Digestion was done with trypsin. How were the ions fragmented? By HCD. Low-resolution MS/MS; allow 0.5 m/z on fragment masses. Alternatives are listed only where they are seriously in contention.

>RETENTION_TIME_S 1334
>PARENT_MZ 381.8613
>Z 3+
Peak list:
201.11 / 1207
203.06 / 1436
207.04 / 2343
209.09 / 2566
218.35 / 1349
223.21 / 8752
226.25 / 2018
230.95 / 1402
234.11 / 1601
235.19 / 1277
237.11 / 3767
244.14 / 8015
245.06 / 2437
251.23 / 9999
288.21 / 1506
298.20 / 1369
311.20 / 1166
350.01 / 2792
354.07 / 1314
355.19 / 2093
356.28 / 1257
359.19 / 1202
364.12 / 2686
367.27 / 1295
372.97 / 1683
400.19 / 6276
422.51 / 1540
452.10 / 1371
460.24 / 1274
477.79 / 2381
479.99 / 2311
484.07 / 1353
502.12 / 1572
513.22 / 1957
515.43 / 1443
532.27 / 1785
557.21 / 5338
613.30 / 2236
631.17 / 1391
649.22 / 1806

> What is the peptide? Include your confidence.
HVYLEEEPK (prob. 99%)

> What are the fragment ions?
209.09 -> a2+; 237.11 -> b2+; 244.14 -> y2+; 355.19 -> y3-H2O+; 400.19 -> b3+; 502.12 -> y4+; 513.22 -> b4+; 631.17 -> y5+

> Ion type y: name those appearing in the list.
y2, y4 and y5.

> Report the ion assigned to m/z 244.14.
Ion y2+ is the peak at m/z 244.14: the last 2 residues (PK), charge 1+.

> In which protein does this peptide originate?
Cell shape-determining protein Mbl (mbl, P39751), residues 125 to 133.